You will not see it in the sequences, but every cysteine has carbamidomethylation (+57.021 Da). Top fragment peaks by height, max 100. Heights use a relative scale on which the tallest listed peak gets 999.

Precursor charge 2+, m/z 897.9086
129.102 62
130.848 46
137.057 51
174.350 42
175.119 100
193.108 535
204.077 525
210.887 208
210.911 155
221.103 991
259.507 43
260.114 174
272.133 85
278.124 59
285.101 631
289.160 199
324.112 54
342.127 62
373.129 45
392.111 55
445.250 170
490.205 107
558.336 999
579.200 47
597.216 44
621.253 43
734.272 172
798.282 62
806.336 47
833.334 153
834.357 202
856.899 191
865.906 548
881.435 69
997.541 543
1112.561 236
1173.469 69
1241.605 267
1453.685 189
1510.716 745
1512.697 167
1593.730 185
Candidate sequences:
1. HM(+15.99)GPDEDVPAGDIGVGGR [secure]
Chemical formula: C73H115N23O28S | Precursor mass error: +1.3 ppm | Matched intensity: 71% | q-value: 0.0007 | Neutral mass: 1793.803 Da
Explained peaks: y1 (175.119), b2-CH4SO (221.103), y3-NH3 (272.133), b3-CH4SO (278.124), b2 (285.101), y3 (289.160), b3-H2O (324.112), b3 (342.127), y5 (445.250), b5-CH4SO (490.205), y6 (558.336), b7-CH4SO (734.272), b7 (798.282), b8-CH4SO (833.334), precursor-CH4SO²⁺ (865.906), y10-NH3 (881.435), y11 (997.541), y12 (1112.561), b12-CH4SO (1173.469), y13 (1241.605), y15 (1453.685), y16 (1510.716), y17-CH4SO (1593.730)

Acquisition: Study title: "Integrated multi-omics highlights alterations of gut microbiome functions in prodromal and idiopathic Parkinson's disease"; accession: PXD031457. Conditions of this sample: organism: human gut metagenome; material: feces. Enzymatic digestion was performed using trypsin. Instrument used: Q Exactive HF.